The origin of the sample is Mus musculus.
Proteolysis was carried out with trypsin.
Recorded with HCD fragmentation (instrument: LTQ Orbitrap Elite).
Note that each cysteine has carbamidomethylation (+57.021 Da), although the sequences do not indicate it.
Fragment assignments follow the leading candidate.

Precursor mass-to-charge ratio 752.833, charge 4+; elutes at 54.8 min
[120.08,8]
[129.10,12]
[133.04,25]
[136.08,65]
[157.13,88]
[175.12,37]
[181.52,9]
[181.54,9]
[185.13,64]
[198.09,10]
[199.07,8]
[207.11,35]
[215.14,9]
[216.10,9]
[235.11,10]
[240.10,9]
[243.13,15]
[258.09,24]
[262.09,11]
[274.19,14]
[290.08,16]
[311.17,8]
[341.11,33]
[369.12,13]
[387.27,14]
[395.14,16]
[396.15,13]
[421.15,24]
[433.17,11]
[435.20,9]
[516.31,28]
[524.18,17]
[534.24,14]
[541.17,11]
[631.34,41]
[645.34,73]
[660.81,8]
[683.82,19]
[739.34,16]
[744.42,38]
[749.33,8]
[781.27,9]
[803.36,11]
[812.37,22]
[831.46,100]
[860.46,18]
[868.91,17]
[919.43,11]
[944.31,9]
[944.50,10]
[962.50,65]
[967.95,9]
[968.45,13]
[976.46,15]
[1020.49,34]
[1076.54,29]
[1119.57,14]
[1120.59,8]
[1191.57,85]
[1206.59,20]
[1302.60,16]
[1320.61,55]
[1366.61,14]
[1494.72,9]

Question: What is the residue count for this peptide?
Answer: 24 residues long.

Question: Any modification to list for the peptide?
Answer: No.

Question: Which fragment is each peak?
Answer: 175.12 (y1 +R); 435.20 (y3 +ME); 645.34 (y5 +PI); 860.46 (y7 +SK); 1020.49 (y8 +C); 1119.57 (y9 +V); 1206.59 (y10 +S); 1366.61 (y11 +C); 683.82 (y11 2+); 812.37 (y13 2+ +EQ); 868.91 (y14 2+ +L); 919.43 (y15 2+ +T); 976.46 (y16 2+ +N); 235.11 (b2 +AY); 395.14 (b3 +C); 524.18 (b4 +E); 781.27 (b6 +PC); 739.34 (y12-NH3 2+); 803.36 (y13-H2O 2+); 967.95 (y16-NH3 2+); 207.11 (a2); 421.15 (int. PCY); 534.24 (int. PCYI); 749.33 (int. PCYINT); 133.04 (imm. C(cam)); 136.08 (imm. Y); 968.45 (y16-NH3 2+ isotope)

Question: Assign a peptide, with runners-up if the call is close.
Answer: AYCEPCYINTLEQCSVCSKPIMER (99%)
Another precursor seems to contribute: ALENNMSLDEIVR/2 at m/z 752.38, with 185.13 (b2); 274.19 (y2); 387.27 (y3); 516.31 (y4); 631.34 (y5); 744.42 (y6); 831.46 (y7); 962.50 (y8); 1076.54 (y9)